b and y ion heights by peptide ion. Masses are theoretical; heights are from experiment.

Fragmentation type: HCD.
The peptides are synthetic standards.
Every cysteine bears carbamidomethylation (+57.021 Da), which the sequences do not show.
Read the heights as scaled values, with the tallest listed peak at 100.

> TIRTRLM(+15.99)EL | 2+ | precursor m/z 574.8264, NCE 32
132.102 44 y1+
215.139 66 b2+
261.145 14 y2+
314.698 42 b5++
371.240 68 b3+
408.180 18 y3+
444.758 21 b7++
467.761 20 y7++
472.288 16 b4+
509.279 100 b8++
524.303 20 y8++
628.389 17 b5+
677.365 9 y5+
778.413 61 y6+

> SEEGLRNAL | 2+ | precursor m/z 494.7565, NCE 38
132.102 12 y1+
203.139 4 y2+
217.082 54 b2+
317.182 2 y3+
346.124 2 b3+
403.146 2 b4+
473.283 19 y4+
516.230 1 b5+
586.367 10 y5+
643.389 81 y6+
672.331 4 b6+
772.431 100 y7+
786.374 8 b7+
857.411 3 b8+
901.474 4 y8+

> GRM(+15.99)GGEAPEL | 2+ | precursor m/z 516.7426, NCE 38
132.102 25 y1+
214.130 4 b2+
261.145 5 y2+
302.629 1 b6++
338.148 6 b7++
358.197 42 y3+
361.165 1 b3+
386.674 15 b8++
429.234 1 y4+
475.208 4 b5+
604.251 75 b6+
675.288 100 b7+
901.383 12 b9+

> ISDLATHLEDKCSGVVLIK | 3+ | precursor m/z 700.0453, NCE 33
147.113 75 y1+
187.144 10 y3++
201.123 55 b2+
260.197 63 y2+
316.150 94 b3+
373.281 47 y3+
472.349 23 y4+
502.302 9 y9++
628.439 11 y6+
715.471 12 y7+
738.378 10 b7+
749.408 38 y13++
799.932 63 y14++
813.893 9 b15++
835.451 52 y15++
851.462 9 b8+
863.427 54 b16++
875.502 42 y8+
891.993 14 y16++
919.969 11 b17++
949.506 58 y17++
980.505 12 b9+
993.022 100 y18++
1118.624 14 y10+
1247.666 24 y11+
1360.750 12 y12+

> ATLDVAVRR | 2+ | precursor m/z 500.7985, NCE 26
173.092 9 b2+
175.119 28 y1+
300.701 100 y5++
331.220 2 y2+
358.214 5 y6++
401.203 8 b4+
414.756 18 y7++
430.288 3 y3+
465.280 8 y8++
500.271 25 b5+
600.394 9 y5+
715.421 10 y6+
826.478 20 b8+
828.505 5 y7+

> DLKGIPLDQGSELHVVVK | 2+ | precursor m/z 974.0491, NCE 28
147.113 6 y1+
229.118 3 b2+
246.181 5 y2+
345.250 14 y3+
357.213 9 b3+
414.235 57 b4+
444.318 6 y4+
527.319 100 b5+
581.377 8 y5+
624.372 3 b6+
694.461 4 y6+
710.893 17 y13++
737.456 5 b7+
752.394 17 b14++
767.435 3 y14++
795.946 3 y15++
801.928 20 b15++
851.462 26 b16++
852.483 12 b8+
859.994 21 y16++
900.996 19 b17++
916.536 14 y17++
967.557 7 y9+
1095.616 12 y10+
1210.643 5 y11+
1420.779 59 y13+

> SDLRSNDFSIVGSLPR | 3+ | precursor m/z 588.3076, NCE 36
175.119 7 y1+
203.066 1 b2+
272.172 11 y2+
385.256 4 y3+
394.680 1 b7++
472.288 15 y4+
511.731 1 b9++
529.309 100 y5+
628.378 66 y6+
673.326 2 b6+
741.462 10 y7+
788.353 31 b7+
828.494 12 y8+
935.422 7 b8+
1022.454 26 b9+
1135.538 10 b10+

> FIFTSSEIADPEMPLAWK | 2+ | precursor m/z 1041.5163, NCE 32
147.113 12 y1+
261.160 46 b2+
333.192 22 y2+
404.229 13 y3+
408.228 11 b3+
509.276 9 b4+
517.313 3 y4+
614.366 82 y5+
745.407 21 y6+
812.383 3 b7+
874.449 3 y7+
971.502 100 y8+
1086.529 17 y9+
1157.566 34 y10+
1270.650 13 y11+
1399.693 6 y12+
1486.725 8 y13+
1573.757 7 y14+
1674.804 6 y15+
1821.873 3 y16+

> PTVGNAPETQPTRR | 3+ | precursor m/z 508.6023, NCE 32
175.119 9 y1+
199.108 20 b2+
379.717 7 y6++
492.765 15 y8++
528.283 14 y9++
585.305 14 y10++
613.815 63 y11++
663.350 100 y12++
675.344 4 b13++
713.873 74 y13++

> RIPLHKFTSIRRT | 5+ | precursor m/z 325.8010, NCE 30
120.066 2 y1+
270.192 100 b2+
273.180 2 y4++
276.167 6 y2+
316.696 21 y5++
367.219 16 y6++
382.556 62 y9+++
420.251 6 y10+++
440.754 46 y7++
452.602 3 y11+++
480.329 4 b4+
504.801 75 y8++
573.331 34 y9++
617.388 3 b5+
629.873 8 y10++
733.432 3 y6+
880.500 2 y7+